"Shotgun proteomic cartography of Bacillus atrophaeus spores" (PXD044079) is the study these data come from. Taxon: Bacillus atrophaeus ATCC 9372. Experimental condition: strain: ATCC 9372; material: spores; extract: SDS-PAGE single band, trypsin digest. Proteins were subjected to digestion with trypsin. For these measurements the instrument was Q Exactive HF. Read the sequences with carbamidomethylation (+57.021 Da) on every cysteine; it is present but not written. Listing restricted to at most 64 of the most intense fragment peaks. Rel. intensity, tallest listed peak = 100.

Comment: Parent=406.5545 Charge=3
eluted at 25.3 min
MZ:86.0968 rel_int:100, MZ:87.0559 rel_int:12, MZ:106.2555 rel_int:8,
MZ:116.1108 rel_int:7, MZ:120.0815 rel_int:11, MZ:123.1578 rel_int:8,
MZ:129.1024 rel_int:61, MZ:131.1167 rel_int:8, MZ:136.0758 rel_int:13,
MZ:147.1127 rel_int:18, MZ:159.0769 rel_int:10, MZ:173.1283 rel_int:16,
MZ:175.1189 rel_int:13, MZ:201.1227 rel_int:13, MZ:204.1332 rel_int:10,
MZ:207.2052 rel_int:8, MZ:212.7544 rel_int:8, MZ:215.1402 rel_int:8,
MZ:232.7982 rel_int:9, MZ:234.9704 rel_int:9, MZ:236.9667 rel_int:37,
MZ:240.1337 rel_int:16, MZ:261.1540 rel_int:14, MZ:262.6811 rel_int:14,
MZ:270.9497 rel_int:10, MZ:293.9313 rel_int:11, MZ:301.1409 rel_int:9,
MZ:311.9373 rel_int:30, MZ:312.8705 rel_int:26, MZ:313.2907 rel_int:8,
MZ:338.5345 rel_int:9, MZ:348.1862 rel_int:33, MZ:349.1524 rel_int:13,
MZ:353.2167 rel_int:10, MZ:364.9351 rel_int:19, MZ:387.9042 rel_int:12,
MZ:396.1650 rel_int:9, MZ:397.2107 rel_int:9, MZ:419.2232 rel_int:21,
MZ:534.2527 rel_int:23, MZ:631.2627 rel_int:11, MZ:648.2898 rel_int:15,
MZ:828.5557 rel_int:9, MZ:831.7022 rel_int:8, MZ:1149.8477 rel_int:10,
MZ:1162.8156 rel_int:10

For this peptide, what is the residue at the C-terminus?
Lysine (K).

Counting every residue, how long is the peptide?
It has 11 residues.

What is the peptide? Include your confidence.
QKISLNDASNK
Estimated confidence: 0.99
Could also be: none in contention

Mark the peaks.
147.1127  y_1
261.1540  y_2
348.1862  y_3
419.2232  y_4
534.2527  y_5
648.2898  y_6
129.1024  y_1-H2O
631.2627  y_6-NH3
240.1337  b_2-NH3
353.2167  b_3-NH3
86.0968  immonium L/I
87.0559  immonium N

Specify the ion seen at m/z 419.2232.
m/z 419.2232 is y_4: the last 4 residues (ASNK), charge 1+.

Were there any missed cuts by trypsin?
1, on the C-terminal side of K2.

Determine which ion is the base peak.
m/z 86.0968 is assigned as immonium L/I, that is, the immonium ion of leucine or isoleucine.